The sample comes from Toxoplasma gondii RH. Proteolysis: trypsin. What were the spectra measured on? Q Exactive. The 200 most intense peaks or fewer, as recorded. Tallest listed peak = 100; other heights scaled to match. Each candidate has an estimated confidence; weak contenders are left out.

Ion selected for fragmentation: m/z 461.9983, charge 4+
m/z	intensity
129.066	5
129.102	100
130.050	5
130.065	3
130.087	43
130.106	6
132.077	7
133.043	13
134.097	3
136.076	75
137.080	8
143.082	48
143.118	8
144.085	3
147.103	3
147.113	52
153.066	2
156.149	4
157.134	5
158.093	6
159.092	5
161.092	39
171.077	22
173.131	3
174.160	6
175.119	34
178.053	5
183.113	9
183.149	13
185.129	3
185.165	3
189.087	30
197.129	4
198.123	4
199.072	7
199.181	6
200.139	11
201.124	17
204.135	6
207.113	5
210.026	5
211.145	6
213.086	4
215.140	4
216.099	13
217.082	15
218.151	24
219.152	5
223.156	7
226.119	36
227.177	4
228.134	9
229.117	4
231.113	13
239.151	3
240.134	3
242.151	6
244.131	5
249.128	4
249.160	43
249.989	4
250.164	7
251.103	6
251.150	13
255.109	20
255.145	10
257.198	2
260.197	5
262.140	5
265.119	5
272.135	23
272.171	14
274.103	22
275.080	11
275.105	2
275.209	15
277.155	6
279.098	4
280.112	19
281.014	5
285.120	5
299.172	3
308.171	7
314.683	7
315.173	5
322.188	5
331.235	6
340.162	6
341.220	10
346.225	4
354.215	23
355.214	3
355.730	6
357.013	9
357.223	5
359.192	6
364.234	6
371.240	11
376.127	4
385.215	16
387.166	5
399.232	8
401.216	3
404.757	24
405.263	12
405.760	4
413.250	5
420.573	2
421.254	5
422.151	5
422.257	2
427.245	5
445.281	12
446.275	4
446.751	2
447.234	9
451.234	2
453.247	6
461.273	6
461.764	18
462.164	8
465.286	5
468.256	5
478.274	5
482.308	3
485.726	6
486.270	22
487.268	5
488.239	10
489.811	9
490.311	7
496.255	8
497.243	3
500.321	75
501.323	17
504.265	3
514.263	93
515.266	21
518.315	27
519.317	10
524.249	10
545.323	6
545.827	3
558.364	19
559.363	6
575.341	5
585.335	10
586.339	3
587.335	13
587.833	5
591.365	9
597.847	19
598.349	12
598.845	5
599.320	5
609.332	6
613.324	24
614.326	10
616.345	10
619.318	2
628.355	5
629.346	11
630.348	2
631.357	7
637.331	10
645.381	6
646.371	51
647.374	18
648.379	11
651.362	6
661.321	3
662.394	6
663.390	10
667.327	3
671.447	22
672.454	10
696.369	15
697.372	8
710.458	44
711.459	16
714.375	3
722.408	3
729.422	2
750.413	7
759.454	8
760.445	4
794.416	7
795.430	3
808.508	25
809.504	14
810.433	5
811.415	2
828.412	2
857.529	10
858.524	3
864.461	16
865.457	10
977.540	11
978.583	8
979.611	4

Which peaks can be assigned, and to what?
147.113 (y1); 275.209 (y2); 500.321 (y4); 710.458 (y6); 355.730 (y6²⁺); 857.529 (y7); 272.135 (b2); 385.215 (b3); 514.263 (b4); 613.324 (b5); 714.375 (b6); 828.412 (b7); 129.102 (y1-H2O); 130.087 (y1-NH3); 257.198 (y2-H2O); 482.308 (y4-H2O); 242.151 (y4-NH3²⁺); 255.109 (b2-NH3); 496.255 (b4-H2O); 497.243 (b4-NH3); 696.369 (b6-H2O); 485.726 (b8-H2O²⁺); 357.223 (a3); 486.270 (a4); 585.335 (a5); 354.215 (internal PQK); 376.127 (internal TNC(+57.02)); 422.151 (internal NC(+57.02)F); 133.043 (Imm-C(cam)); 355.214 (internal PQK 13C); 501.323 (y4 13C); 515.266 (b4 13C); 586.339 (a5 13C); 614.326 (b5 13C); 697.372 (b6-H2O 13C); 711.459 (y6 13C)

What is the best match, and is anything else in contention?
DRLEVTNC(+57.02)FPLPQKK
ID confidence: firm, 99%
Likely interfering peptide: STSEGIHLINLAK, charge 3, m/z 461.59; its peaks: 189.087 (b2); 218.151 (y2); 331.235 (y3); 445.281 (y4); 558.364 (y5); 671.447 (y6); 808.508 (y7)